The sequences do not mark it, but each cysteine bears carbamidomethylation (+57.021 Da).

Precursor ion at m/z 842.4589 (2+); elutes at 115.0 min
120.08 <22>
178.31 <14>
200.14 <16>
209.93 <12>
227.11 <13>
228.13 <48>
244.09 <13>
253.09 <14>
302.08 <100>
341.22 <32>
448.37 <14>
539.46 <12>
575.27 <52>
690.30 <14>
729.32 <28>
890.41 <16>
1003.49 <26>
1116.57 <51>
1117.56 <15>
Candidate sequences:
- NLLQVLLISDPDTDK | 99%
Modified residues: none
Calculated monoisotopic mass: 1682.9091 Da
Matched intensity: 47%
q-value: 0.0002
Observed mass: 1682.903 Da
Assigned peaks: 575.27 y_5; 890.41 y_8; 1003.49 y_9; 1116.57 y_10; 228.13 b_2; 341.22 b_3; 200.14 a_2

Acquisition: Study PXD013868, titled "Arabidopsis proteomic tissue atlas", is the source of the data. The sample derives from Arabidopsis thaliana. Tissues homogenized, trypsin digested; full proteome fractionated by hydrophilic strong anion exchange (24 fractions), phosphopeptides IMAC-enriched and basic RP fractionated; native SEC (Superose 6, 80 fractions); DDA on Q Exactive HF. The sample: strain: Columbia-0; genotype: wild type. Proteolysis: trypsin. Note that the data were acquired on Q Exactive HF with HCD fragmentation.